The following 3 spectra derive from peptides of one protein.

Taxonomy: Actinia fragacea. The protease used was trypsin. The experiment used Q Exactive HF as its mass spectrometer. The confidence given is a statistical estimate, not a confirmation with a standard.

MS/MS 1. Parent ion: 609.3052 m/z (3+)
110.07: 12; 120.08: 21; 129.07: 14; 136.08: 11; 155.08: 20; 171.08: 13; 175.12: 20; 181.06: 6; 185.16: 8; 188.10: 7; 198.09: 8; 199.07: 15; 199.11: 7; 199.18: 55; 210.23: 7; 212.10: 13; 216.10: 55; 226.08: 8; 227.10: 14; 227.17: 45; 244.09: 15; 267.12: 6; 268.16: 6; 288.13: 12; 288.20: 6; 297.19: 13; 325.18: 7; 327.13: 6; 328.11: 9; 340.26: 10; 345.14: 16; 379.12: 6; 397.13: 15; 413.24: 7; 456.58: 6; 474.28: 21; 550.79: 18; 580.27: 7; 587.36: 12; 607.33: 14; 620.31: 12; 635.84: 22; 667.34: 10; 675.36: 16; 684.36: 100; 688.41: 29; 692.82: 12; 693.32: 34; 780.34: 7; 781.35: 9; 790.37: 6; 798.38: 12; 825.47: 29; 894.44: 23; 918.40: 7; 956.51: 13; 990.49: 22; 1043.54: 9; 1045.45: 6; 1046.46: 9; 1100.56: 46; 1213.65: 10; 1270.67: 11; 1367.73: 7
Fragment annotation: imm. H = 110.07, int. PG = 155.08, y1+ = 175.12, a2+ = 188.10, b2-H2O+ = 198.09, b2-NH3+ = 199.07, int. NP = 212.10, b2+ = 216.10, int. NE-H2O = 226.08, int. NE = 244.09, int. PGL = 268.16, y2+ = 288.20, int. PGLG = 325.18, b3-H2O+ = 327.13, b3-NH3+ = 328.11, b3+ = 345.14, y6++ = 413.24, y3+ = 474.28, y9++ = 550.79, y4+ = 587.36, y10++ = 607.33, y11++ = 635.84, y12-H2O++ = 675.36, y12++ = 684.36, y5+ = 688.41, y6+ = 825.47, y7+ = 956.51, y8+ = 1043.54, y9+ = 1100.56, y10+ = 1213.65, y11+ = 1270.67, y12+ = 1367.73
What it could be:
  TNENPGLGSMHTIWLR [99%]

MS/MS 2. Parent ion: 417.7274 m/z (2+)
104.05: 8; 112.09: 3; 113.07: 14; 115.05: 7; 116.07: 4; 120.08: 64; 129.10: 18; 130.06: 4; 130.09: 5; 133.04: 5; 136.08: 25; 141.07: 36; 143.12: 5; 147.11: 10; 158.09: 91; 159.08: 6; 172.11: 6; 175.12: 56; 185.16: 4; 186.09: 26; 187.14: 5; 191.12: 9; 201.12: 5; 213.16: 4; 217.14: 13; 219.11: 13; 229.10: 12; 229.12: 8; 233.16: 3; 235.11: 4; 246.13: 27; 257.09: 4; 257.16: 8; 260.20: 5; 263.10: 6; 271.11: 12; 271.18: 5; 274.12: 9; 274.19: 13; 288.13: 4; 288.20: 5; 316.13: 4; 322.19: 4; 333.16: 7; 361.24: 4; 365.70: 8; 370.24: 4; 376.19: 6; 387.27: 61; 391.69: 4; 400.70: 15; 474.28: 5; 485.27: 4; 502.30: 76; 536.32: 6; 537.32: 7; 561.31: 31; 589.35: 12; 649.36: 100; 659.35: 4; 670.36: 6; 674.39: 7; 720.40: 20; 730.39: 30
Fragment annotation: imm. R-NH3 = 112.09, imm. F = 120.08, a2+ = 158.09, y1+ = 175.12, int. LV-CO = 185.16, b2+ = 186.09, int. AF-CO = 191.12, int. DL-CO = 201.12, int. LV = 213.16, int. AF = 219.11, int. DL = 229.12, int. FD-CO = 235.11, y2-NH3+ = 257.16, int. FD = 263.10, y2+ = 274.19, b3-NH3+ = 316.13, b3+ = 333.16, y3-NH3+ = 370.24, int. FDL = 376.19, y3+ = 387.27, y4-NH3+ = 485.27, y4+ = 502.30, y5+ = 649.36, y6+ = 720.40
What it could be:
  NAFDLVR [99%]

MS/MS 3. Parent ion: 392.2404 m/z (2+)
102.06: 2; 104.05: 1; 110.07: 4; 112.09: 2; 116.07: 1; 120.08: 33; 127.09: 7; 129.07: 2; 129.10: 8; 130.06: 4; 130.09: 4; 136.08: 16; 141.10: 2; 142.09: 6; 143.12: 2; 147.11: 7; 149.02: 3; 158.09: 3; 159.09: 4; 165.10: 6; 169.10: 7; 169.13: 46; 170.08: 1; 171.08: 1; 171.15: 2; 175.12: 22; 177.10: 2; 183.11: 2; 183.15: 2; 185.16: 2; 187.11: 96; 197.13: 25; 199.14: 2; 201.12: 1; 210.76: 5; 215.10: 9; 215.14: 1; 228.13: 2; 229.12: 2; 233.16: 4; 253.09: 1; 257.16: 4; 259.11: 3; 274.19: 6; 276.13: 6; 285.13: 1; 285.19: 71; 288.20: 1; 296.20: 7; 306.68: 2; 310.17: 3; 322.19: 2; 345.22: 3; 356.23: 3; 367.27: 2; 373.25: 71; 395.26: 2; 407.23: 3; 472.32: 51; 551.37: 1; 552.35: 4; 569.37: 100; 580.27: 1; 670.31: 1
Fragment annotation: imm. R-NH3 = 112.09, y1-NH3+ = 158.09, int. VP-CO = 169.13, int. VV-CO = 171.15, y1+ = 175.12, a2+ = 187.11, int. VP = 197.13, int. VV = 199.14, b2+ = 215.10, y2-NH3+ = 257.16, y2+ = 274.19, y5++ = 285.19, int. VPV = 296.20, y3-NH3+ = 356.23, y3+ = 373.25, int. VPVV = 395.26, y4+ = 472.32, y5-NH3+ = 552.35, y5+ = 569.37
What it could be:
  DVPVVVR [99%]

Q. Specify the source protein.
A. Peroxidasin homolog (LOC116288916, A0A6P8H817, Actinia tenebrosa).

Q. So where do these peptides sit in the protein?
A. DVPVVVR (312-318), TNENPGLGSMHTIWLR (400-415), NAFDLVR (467-473).

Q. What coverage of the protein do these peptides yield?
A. Coverage = 30/743 residues = 4%.